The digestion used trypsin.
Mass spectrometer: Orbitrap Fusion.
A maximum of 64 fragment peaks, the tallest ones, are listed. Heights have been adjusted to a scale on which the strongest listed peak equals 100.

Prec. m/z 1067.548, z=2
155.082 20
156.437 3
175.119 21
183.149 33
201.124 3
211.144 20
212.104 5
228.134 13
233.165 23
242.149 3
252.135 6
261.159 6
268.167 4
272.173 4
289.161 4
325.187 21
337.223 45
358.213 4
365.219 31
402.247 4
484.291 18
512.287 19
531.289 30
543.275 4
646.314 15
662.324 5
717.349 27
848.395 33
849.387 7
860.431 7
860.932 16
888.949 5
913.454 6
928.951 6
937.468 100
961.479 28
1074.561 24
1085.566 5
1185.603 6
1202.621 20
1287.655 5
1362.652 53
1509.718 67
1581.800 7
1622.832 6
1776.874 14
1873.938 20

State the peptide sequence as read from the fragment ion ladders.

The precursor m/z of 1067.548 at charge 2+ translates to a neutral mass of 2133.081 Da.

y series, read from the C-terminus, beginning at water plus a proton (19.018):
y1 175.119: +156.101 = R
y2 289.161: +114.042 = N
y3 402.247: +113.086 = L/I
y4 531.289: +129.042 = E
y5 646.314: +115.025 = D
y6 717.349: +71.035 = A
y7 848.395: +131.046 = M
y8 961.479: +113.084 = L/I
y9 1074.561: +113.082 = L/I
y10 1202.621: +128.060 = Q
y11 1362.652: +160.031 = C(+57.02)
y12 1509.718: +147.066 = F
y? 1776.874: +267.156 = an unresolved gap
y? 1873.938: +97.064 = P
Interval from the last y ion to the full peptide (MH+): 260.15 = a mass that would fit F + L/I

b series, reading in from the N-terminus, initial value a proton (1.007):
b2 261.159: +260.152 = a mass that would fit F + L/I
b3 358.213: +97.054 = P
b5 512.287: +154.074 = a mass that would fit G + P

Given the precursor mass, the b ion at 512.287 and the y ion at 1509.718 break bonds that are 113.09 apart: L/I

These singly charged ions give only part of the sequence: <gap 260.152>P<gap 154.074>LFC(cam)QLLMADELNR. L = Leu or Ile.

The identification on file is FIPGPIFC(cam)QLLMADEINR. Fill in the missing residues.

260.152: FI, 260.152 by calculation
154.074: GP, 154.074 by calculation
Its calculated mass is 2133.075 Da, and the precursor gives 2133.081.

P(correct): 0.99
Fragment annotation: 937.468 (y16++); 1509.718 (y12+); 1362.652 (y11+); 183.149 (int(IP-CO)); 848.395 (y7+); 365.219 (int(IPGP)); 531.289 (y4+); 961.479 (y8+); 717.349 (y6+); 1074.561 (y9+); 233.165 (a2+); 175.119 (y1+); 211.144 (int(IP)); 1873.938 (y16+); 155.082 (int(PG)); 1202.621 (y10+); 512.287 (b5+); 484.291 (a5+); 646.314 (y5+); 1776.874 (y15+); 228.134 (int(IN)); 860.431 (y14++); 1185.603 (y10-NH3+); 261.159 (b2+); 252.135 (int(PGP)); 928.951 (y16-NH3++); 888.949 (y15++); 358.213 (b3+); 268.167 (int(IPG)); 289.161 (y2+); 402.247 (y3+); 242.149 (int(QL))